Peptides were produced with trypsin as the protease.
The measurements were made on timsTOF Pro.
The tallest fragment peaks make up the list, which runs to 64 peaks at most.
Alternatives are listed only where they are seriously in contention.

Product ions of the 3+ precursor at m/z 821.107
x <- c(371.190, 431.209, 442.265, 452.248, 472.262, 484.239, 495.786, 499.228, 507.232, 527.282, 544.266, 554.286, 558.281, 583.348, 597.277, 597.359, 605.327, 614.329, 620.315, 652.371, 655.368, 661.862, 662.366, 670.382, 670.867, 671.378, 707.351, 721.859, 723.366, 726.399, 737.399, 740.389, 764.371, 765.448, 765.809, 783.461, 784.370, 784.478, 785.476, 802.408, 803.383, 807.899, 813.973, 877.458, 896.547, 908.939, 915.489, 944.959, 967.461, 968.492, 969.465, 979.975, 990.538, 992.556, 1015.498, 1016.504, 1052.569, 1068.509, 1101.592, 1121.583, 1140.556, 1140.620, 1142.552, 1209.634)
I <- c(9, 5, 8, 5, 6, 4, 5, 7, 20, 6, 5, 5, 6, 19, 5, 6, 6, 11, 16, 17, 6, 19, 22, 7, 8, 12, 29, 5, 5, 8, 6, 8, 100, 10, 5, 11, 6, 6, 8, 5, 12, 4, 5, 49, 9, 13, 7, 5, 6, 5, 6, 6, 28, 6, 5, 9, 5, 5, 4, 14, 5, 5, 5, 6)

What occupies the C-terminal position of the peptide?
R (arginine).

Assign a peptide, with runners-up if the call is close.
IQEVISLLEDSLMLLGSLMSNR 0.99

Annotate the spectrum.
764.371  y7
877.458  y8
707.351  y6
990.538  y9
507.232  y4
583.348  b5
652.371  b6-H2O
620.315  y5
1121.583  y10
783.461  b7
765.448  b7-H2O
896.547  b8
371.190  b3
670.382  b6
1209.634  b11-H2O
1140.620  b10
452.248  b4-H2O
1101.592  y20-H2O²⁺

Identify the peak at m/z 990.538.
The ion at m/z 990.538 is y9, corresponding to the last 9 residues (LLGSLMSNR), charge 1+.